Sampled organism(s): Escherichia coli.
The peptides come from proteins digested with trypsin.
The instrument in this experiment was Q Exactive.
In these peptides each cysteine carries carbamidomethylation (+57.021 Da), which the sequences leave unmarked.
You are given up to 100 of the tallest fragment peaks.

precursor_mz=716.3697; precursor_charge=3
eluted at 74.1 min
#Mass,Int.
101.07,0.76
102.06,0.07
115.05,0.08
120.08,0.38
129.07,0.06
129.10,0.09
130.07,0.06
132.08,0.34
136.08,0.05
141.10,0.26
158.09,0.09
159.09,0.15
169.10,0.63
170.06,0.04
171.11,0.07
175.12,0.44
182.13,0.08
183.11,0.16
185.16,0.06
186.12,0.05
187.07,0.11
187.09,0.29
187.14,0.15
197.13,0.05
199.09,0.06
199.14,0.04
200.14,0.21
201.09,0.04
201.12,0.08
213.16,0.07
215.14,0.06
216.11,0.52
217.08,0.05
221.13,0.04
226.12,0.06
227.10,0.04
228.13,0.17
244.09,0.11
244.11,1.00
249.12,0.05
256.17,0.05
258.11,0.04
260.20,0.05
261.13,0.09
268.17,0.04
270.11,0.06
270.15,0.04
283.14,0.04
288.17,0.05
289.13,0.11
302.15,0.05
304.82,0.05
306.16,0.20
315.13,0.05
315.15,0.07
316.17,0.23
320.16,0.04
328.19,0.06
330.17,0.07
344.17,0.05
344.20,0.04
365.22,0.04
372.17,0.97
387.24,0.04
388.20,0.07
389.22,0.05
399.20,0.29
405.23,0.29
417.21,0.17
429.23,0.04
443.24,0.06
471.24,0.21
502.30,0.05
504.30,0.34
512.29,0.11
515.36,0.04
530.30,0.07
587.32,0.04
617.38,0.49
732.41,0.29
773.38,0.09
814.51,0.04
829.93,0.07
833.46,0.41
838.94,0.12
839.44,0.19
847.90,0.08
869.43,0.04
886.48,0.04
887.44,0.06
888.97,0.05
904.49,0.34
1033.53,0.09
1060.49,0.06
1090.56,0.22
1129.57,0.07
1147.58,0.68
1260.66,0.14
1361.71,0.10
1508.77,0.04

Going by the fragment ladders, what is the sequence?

The 3+ precursor ion, m/z 716.3697, has neutral mass 2146.087 Da.

y ladder, starting at 19.018 for water plus a proton, read from the C-terminus:
y1 175.12: +156.10 = R
y2 306.16: +131.04 = M
y3 405.23: +99.07 = V
y4 504.30: +99.07 = V
y5 617.38: +113.08 = L/I
y6 732.41: +115.03 = D
y7 833.46: +101.05 = T
y8 904.49: +71.03 = A
y9 1033.53: +129.04 = E
y10 1090.56: +57.03 = G
y11 1147.58: +57.02 = G
y12 1260.66: +113.08 = L/I
y13 1361.71: +101.05 = T
y14 1508.77: +147.06 = F
Intact peptide (MH+) less the final y ion: 638.32 = an unread stretch

b series, N-terminal end first, starting from the mass of a proton (1.007):
b2 244.11: +243.10 = a gap consistent with D + K, or D + Q, or E + N, or G + W
b3 372.17: +128.06 = Q
b4 471.24: +99.07 = V
b? 887.44: +416.20 = an unread stretch

Across the two ladders, b 471.24 to the complement of y 1508.77: 168.09 = a gap consistent with A + P

Result: <gap 243.10>QV<gap 168.09>FTLGGEATDLVVMR, incomplete where a mass is shown. L = Leu or Ile.

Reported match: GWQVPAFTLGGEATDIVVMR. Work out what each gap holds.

243.10 Da is GW, whose residues add up to 243.101.
168.09 Da is PA, whose residues add up to 168.090.
Its calculated mass is 2146.088 Da, and the precursor gives 2146.087.

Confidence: high
Peak labels: 101.07 (Q immonium), 102.06 (E immonium), 115.05 (internal-GG), 120.08 (F immonium), 141.10 (internal-PA-CO), 158.09 (y1-NH3), 159.09 (W immonium), 169.10 (internal-PA), 171.11 (internal-LG), 175.12 (y1), 185.16 (internal-IV-CO), 187.07 (internal-GE), 187.14 (internal-TL-CO), 197.13 (internal-VP), 199.14 (internal-VV), 200.14 (internal-QV-CO), 201.09 (internal-EA), 213.16 (internal-IV), 215.14 (internal-TL), 216.11 (a2), 217.08 (internal-TD), 221.13 (internal-FT-CO), 228.13 (internal-QV), 244.09 (internal-GGE), 244.11 (b2), 249.12 (internal-FT), 258.11 (internal-GEA), 268.17 (internal-VPA), 289.13 (y2-NH3), 302.15 (internal-AFT-H2O), 306.16 (y2), 315.13 (internal-GGEA), 315.15 (internal-WQ), 316.17 (internal-PAF), 320.16 (internal-AFT), 328.19 (internal-DIV), 330.17 (internal-TDI), 344.17 (a3), 372.17 (b3), 388.20 (y3-NH3), 405.23 (y3), 417.21 (internal-PAFT), 429.23 (internal-TDIV), 443.24 (a4), 471.24 (b4), 504.30 (y4), 530.30 (internal-PAFTL), 587.32 (internal-PAFTLG), 617.38 (y5), 732.41 (y6), 829.93 (y16-H2O^2), 833.46 (y7), 838.94 (y16^2), 839.44 (y16^2 M+1), 869.43 (b8-H2O), 886.48 (y8-H2O), 887.44 (b8), 904.49 (y8), 1033.53 (y9), 1090.56 (y10), 1129.57 (y11-H2O), 1147.58 (y11), 1260.66 (y12), 1361.71 (y13), 1508.77 (y14)